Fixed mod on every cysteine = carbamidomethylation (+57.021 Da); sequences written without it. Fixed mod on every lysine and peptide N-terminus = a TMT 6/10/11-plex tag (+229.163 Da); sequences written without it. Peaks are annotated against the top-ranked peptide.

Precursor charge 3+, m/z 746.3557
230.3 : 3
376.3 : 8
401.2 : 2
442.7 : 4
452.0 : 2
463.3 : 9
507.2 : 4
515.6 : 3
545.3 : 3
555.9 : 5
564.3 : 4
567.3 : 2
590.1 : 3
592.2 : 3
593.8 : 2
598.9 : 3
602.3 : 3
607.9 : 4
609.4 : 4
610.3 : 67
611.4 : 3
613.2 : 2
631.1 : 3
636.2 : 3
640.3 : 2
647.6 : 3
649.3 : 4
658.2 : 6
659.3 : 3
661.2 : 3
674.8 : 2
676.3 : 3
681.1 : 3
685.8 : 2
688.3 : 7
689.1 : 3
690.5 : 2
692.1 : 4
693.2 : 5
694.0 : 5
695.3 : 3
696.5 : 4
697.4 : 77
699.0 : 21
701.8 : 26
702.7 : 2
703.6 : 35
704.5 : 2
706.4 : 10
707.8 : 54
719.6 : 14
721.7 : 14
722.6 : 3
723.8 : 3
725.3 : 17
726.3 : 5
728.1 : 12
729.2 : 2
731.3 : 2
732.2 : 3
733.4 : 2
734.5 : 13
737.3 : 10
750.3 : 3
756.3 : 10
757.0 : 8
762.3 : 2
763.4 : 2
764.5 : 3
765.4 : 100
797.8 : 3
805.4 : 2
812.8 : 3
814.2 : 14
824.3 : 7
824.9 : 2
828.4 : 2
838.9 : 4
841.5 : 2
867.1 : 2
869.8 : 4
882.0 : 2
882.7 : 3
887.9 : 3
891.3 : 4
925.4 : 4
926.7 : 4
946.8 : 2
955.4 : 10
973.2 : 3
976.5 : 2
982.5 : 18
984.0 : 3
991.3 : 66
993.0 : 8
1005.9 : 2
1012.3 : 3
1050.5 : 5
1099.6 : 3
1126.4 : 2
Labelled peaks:
376.3 → y1
401.2 → b2
442.7 → b8-H3PO4++
463.3 → y2
545.3 → b4
602.3 → b5
607.9 → b11-H3PO4++
610.3 → y3
611.4 → y3 isotope
658.2 → b12-H3PO4++
697.4 → y10-H2O++
706.4 → y10++
707.8 → b12++ or b13-H3PO4++
725.3 → y4
726.3 → y4 isotope
765.4 → b14-H3PO4++
814.2 → b14++
824.3 → y5
838.9 → b15-H3PO4++
925.4 → y6
982.5 → b8
Best hit: GNGSGGS[Phospho]RENSTVDFSK
Chance of being right: 98%
Modified residues: phosphorylation on S7; Molecular formula: C83[13C]8H148N25[15N]2O36P; Theoretical neutral mass: 2236.0527 Da; Mass error: -3.3 ppm; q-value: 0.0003; Protein: Sodium bicarbonate cotransporter 3 (SLC4A7, Q9Y6M7); Organism: Homo sapiens; Neutral mass: 2236.045 Da; Residues the ladder does not order: G1-N2, G3-S4, G6-S7, E9-S11

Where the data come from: The sample derives from Homo sapiens. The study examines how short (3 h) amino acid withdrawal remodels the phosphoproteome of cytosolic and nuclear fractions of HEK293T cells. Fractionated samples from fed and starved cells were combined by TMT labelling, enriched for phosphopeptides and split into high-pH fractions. Protease for the digest: trypsin. Instrument: Orbitrap Fusion Lumos; fragmentation: CID. Fragment masses are of low resolution, good to about 0.5 m/z.